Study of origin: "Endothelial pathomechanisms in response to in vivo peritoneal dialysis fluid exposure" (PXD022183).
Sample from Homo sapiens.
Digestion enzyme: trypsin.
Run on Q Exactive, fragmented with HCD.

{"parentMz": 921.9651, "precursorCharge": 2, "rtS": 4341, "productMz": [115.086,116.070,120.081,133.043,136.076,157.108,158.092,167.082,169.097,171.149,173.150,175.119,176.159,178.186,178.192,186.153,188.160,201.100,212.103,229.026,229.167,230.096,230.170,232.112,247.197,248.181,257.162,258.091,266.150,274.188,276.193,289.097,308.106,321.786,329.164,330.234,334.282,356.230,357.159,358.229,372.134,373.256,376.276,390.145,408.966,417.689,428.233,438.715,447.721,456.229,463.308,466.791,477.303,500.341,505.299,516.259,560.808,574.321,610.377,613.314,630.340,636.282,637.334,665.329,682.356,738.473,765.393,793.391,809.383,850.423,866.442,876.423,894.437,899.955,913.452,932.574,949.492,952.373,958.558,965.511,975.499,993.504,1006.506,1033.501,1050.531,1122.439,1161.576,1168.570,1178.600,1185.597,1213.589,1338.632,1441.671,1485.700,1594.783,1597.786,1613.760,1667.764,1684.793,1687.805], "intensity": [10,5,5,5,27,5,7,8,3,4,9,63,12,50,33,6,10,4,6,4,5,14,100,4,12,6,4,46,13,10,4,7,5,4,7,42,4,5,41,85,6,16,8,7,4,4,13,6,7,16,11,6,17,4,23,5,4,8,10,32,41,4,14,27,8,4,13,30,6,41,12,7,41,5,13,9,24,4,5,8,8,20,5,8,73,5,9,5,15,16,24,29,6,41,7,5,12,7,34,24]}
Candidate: [TMT6plex]-QFC[Carbamidomethyl]QTVGYPC[Carbamidomethyl]VVR
Est. probability: 0.99
Precursor error: +2.0 ppm; Intensity explained: 71%; Backbone bonds with an ion: 11 of 12; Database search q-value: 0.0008; From protein: Multifunctional protein CAD (CAD, P27708); Organism: Homo sapiens; Precursor neutral mass: 1841.916 Da
Labelled peaks: 120.081 [Imm-F]; 133.043 [Imm-C(cam)]; 136.076 [Imm-Y]; 157.108 [y1-18]; 158.092 [y1-17]; 175.119 [y1]; 230.096 [int PC[Carbamidomethyl]-28]; 230.170 [intact tag]; 257.162 [y2-17]; 258.091 [int PC[Carbamidomethyl]]; 274.188 [y2]; 289.097 [int C[Carbamidomethyl]Q]; 308.106 [int FC[Carbamidomethyl]]; 330.234 [a1]; 356.230 [y3-17]; 357.159 [int PC[Carbamidomethyl]V]; 358.229 [b1]; 372.134 [int C[Carbamidomethyl]QT-18]; 373.256 [y3]; 390.145 [int C[Carbamidomethyl]QT]; 456.229 [int PC[Carbamidomethyl]VV]; 477.303 [a2]; 505.299 [b2]; 516.259 [y4-17]; 613.314 [y5-17]; 630.340 [y5]; 637.334 [a3]; 665.329 [b3]; 765.393 [a4]; 793.391 [b4]; 850.423 [y7]; 866.442 [a5]; 876.423 [b5-18]; 894.437 [b5]; 913.452 [p-17^2+]; 949.492 [y8]; 965.511 [a6]; 975.499 [b6-18]; 993.504 [b6]; 1033.501 [b7-17]; 1050.531 [b7]; 1161.576 [y10-17]; 1178.600 [y10]; 1185.597 [a8]; 1213.589 [b8]; 1338.632 [y11]; 1485.700 [y12]